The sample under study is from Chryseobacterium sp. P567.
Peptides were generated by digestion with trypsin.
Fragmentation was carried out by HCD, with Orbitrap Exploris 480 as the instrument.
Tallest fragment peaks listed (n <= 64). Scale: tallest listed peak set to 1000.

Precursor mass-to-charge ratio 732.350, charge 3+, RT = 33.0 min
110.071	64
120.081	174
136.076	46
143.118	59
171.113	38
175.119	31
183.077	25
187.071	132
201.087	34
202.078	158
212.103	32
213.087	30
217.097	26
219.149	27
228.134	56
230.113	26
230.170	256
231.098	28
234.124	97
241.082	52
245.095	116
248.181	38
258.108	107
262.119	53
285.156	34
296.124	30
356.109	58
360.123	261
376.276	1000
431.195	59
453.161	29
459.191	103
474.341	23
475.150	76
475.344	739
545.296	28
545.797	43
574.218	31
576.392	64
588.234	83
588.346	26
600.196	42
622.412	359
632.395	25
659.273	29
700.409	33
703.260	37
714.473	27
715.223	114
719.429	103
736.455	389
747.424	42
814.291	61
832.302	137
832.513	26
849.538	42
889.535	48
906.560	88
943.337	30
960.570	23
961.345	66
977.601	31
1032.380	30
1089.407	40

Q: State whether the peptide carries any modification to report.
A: Yes, it is modified: oxidation on M5 and a TMT 6/10/11-plex tag on K18.

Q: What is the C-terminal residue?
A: Residue: lysine (K).

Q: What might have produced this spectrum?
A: {"EEDPM[+15.9949]DVEAGEAGLNFVK[+229.1629]": "99%"}

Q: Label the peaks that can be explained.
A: 376.276 y1; 475.344 y2; 622.412 y3; 736.455 y4; 849.538 y5; 906.560 y6; 977.601 y7; 832.302 b7; 961.345 b8; 1032.380 b9; 1089.407 b10; 719.429 y4-NH3; 832.513 y5-NH3; 889.535 y6-NH3; 960.570 y7-NH3; 241.082 b2-H2O; 356.109 b3-H2O; 453.161 b4-H2O; 600.196 b5-H2O; 715.223 b6-H2O; 814.291 b7-H2O; 943.337 b8-H2O; 231.098 a2; 143.118 int. GL-CO; 171.113 int. GL; 183.077 int. EA-H2O; 187.071 int. GE; 201.087 int. EA; 213.087 int. DP; 228.134 int. LN; 234.124 int. NF-CO; 245.095 int. PM[+15.9949]; 258.108 int. EAG; 262.119 int. NF; 285.156 int. GLN; 360.123 int. DPM[+15.9949]; 459.191 int. PM[+15.9949]DV; 475.150 int. DPM[+15.9949]D; 588.234 int. PM[+15.9949]DVE; 659.273 int. PM[+15.9949]DVEA; 120.081 imm. F; 230.170 intact tag

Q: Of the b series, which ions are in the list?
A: b7, b8, b9 and b10.

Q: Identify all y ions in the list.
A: y1, y2, y3, y4, y5, y6 and y7.

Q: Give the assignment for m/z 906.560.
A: Peak at m/z 906.560, assigned y6: the last 6 residues (GLNFVK), charge 1+.